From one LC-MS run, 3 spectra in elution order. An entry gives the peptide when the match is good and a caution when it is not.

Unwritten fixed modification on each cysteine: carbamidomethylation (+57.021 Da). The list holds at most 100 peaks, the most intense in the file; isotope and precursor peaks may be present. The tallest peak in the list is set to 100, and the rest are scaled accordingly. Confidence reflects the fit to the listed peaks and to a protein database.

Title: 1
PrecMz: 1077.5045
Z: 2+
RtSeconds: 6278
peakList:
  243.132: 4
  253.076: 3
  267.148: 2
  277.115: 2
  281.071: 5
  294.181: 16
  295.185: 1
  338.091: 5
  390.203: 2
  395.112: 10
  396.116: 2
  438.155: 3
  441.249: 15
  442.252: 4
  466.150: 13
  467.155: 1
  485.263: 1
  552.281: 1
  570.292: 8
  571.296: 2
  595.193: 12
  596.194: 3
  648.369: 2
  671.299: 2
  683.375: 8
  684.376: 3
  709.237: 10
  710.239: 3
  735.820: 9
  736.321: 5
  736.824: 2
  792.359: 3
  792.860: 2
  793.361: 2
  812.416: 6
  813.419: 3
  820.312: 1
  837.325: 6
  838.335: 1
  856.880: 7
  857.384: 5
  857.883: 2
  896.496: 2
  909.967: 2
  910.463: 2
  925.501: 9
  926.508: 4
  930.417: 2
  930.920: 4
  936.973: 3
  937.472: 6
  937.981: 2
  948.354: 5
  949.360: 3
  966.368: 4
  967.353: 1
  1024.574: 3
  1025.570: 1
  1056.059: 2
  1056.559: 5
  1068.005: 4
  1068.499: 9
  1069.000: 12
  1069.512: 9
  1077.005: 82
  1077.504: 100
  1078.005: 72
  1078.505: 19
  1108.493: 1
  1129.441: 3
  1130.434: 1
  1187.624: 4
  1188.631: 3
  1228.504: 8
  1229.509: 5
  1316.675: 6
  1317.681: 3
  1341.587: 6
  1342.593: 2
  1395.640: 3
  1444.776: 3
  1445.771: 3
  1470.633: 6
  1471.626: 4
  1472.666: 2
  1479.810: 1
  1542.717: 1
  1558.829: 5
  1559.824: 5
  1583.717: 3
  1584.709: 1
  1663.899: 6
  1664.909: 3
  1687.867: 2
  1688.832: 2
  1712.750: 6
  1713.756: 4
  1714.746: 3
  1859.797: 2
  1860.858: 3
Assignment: AQNPEAFSSITEQMMQNAR picked at isotope +1
Confidence in the match: 65%
Runners-up: none of these [35%]
Precursor neutral mass: 2152.994 Da (M+1 peak)
Assigned peaks:
y9: 1108.493
y12: 1395.640
y13: 1542.717

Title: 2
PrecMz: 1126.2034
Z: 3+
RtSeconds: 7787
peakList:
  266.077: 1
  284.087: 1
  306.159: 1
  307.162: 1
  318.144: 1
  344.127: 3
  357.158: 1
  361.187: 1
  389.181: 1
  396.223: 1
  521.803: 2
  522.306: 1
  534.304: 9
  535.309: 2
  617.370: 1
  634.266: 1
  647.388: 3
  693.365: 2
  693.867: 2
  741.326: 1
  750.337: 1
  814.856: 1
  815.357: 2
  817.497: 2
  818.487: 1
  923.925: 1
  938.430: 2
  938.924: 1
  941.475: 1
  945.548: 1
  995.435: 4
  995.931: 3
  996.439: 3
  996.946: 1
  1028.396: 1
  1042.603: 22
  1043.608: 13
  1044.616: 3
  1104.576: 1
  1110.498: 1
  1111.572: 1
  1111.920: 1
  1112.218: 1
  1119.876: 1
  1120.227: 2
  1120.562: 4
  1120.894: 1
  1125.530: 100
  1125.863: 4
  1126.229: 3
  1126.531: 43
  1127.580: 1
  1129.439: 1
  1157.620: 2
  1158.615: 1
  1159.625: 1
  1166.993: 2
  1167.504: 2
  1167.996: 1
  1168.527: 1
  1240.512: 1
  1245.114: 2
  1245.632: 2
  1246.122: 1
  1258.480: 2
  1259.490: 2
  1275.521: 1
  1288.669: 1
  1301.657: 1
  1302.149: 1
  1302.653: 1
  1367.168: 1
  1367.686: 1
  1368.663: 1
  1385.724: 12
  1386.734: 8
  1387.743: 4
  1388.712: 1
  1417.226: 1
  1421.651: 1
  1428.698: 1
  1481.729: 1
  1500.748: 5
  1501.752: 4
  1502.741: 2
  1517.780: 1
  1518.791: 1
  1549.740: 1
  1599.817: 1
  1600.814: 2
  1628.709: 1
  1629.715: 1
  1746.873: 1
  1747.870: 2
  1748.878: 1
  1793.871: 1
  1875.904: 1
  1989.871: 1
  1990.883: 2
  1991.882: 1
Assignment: YPGAMNCSFTEKLEFVDPMDPQGIIPVYR picked at isotope +2
Confidence in the match: 99%
Intensity explained: 74%
Cleavages seen: 18 of 28
Precursor neutral mass: 3375.588 Da (M+2 peak)
Assigned peaks:
b3: 318.144
int. DPM: 344.127
int. PGAM: 357.158
a4: 361.187
b4: 389.181
int. PQGI: 396.223
y9^2: 521.803
y9^2 iso1: 522.306
y4: 534.304
y4 iso1: 535.309
b6: 634.266
y5: 647.388
y12^2: 693.365
y12^2 iso1: 693.867
b13-18^2: 741.326
b13^2: 750.337
b14^2: 814.856
b14^2 iso1: 815.357
y7: 817.497
y8: 945.548
b17^2: 995.435
b17^2 iso1: 995.931
b17^2 iso2: 996.439
b17^2 iso3: 996.946
b9: 1028.396
y9: 1042.603
y9 iso1: 1043.608
y9 iso2: 1044.616
parent^3: 1125.530
parent^3 iso1: 1125.863
b10: 1129.439
y10: 1157.620
y10 iso1: 1158.615
y10 iso2: 1159.625
b20^2: 1166.993
b20^2 iso1: 1167.504
b20^2 iso2: 1167.996
b11: 1258.480
b11 iso1: 1259.490
y11: 1288.669
y12: 1385.724
y12 iso1: 1386.734
y12 iso2: 1387.743
y13: 1500.748
y13 iso1: 1501.752
y14: 1599.817
y14 iso1: 1600.814
b14: 1628.709
b14 iso1: 1629.715
y15: 1746.873
y15 iso1: 1747.870
y15 iso2: 1748.878
y16: 1875.904
b17: 1989.871
b17 iso1: 1990.883
b17 iso2: 1991.882

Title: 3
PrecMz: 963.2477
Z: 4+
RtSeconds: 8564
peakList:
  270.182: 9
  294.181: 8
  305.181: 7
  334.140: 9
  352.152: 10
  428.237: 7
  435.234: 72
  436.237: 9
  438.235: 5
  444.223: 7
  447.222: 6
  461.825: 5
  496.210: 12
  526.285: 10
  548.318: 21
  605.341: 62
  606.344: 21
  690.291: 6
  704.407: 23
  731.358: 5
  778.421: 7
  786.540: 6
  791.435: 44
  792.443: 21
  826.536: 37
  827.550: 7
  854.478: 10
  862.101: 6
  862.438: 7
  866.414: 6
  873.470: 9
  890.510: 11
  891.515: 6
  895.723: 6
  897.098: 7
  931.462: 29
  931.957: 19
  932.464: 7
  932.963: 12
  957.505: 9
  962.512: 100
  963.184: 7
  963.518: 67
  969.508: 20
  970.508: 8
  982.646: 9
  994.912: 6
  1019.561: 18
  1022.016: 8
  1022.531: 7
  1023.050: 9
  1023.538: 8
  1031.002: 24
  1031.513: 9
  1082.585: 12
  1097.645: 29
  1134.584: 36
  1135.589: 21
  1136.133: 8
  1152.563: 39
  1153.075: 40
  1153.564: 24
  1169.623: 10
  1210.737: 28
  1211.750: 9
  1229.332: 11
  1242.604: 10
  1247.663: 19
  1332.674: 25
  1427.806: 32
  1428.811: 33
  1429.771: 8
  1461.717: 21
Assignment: AFCFAHISWSGDQLKIPTPFPTVLDEVSVGIPYR picked at isotope +2
Confidence in the match: 90%
Intensity explained: 45%
Cleavages seen: 12 of 33
Precursor neutral mass: 3848.962 Da (M+2 peak)
Assigned peaks:
int. VGI: 270.182
y3: 435.234
y3 iso1: 436.237
int. PTVLD: 526.285
y4: 548.318
y5: 605.341
y5 iso1: 606.344
b12^2: 690.291
y6: 704.407
y7: 791.435
y7 iso1: 792.443
y8-17: 873.470
y8: 890.510
y8 iso1: 891.515
b16^2: 931.462
b16^2 iso1: 931.957
b16^2 iso2: 932.464
b16^2 iso3: 932.963
y9: 1019.561
y10: 1134.584
y10 iso1: 1135.589
b20^2: 1152.563
b20^2 iso1: 1153.075
b22-18^2: 1242.604
y11: 1247.663
y13-18: 1429.771

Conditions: Sample organism: Nematostella vectensis. The proteins underwent trypsin digestion. Instrument and fragmentation method: Q Exactive, HCD.